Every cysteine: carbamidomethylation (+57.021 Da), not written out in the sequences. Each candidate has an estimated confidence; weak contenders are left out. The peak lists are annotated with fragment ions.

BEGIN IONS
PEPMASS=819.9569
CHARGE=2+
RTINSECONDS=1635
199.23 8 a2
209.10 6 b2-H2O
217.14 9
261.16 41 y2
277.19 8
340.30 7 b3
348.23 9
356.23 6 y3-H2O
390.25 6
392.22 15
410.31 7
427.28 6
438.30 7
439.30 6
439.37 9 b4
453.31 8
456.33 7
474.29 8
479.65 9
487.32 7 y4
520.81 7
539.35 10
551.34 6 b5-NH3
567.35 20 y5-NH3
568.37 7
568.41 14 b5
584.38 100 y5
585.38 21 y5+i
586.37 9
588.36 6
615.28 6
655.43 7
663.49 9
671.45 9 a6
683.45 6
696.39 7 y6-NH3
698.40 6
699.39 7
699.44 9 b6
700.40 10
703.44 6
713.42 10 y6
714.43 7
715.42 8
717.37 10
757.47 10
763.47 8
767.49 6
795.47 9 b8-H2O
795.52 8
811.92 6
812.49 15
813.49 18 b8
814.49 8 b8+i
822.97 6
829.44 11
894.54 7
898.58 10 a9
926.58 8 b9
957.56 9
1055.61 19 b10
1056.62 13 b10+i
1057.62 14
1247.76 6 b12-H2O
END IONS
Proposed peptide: LLIVEMGGLEPLINQ
Est. probability: 99%
PTMs: none | Formula: C74H127N17O22S | Calculated monoisotopic mass: 1637.9062 Da | Intensity explained: 53% | Cleavages seen: 9 of 14 | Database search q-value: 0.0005 | Protein's organism: Saccharomyces cerevisiae

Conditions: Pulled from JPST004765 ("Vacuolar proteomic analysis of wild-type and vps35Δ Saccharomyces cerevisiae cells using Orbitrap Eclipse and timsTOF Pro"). The biological source of the sample is Saccharomyces cerevisiae. Experimental condition: strain: BY4741; material: isolated vacuoles; genotype: vps35 deletion; time: stationary phase. Digestion was done with trypsin. Fragment tolerance: 0.5 m/z.